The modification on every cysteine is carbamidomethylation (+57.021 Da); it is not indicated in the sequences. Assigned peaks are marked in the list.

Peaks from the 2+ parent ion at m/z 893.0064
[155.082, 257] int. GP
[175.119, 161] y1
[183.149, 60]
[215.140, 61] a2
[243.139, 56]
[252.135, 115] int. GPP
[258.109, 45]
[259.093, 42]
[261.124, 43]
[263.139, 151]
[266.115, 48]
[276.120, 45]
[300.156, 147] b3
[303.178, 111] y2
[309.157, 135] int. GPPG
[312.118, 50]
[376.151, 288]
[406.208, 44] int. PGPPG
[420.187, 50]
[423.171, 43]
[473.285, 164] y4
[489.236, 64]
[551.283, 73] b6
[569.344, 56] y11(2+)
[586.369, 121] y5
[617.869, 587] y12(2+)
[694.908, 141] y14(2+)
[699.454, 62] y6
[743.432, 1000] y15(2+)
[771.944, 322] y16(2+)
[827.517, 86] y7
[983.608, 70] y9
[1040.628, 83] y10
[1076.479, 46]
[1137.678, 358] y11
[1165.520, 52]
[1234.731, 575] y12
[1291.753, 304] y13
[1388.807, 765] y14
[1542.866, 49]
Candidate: IEGPPGPPGGVQILGIQR
Chance of being right: 99%
PTMs: none
Elemental formula: C80H133N23O23
Monoisotopic mass: 1783.9945 Da
Share of listed intensity explained: 84%
Backbone bonds with an ion: 14 of 17
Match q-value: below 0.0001
Protein's organism: Bombyx mori

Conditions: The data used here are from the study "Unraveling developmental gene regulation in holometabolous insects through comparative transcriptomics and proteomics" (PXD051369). The specimen is from Bombyx mori. Conditions of this sample: material: whole animal; time: pupa, day 3 post-pupation; stage: pupa. Enzyme used for proteolysis: trypsin. Instrument: Orbitrap Exploris 480, HCD.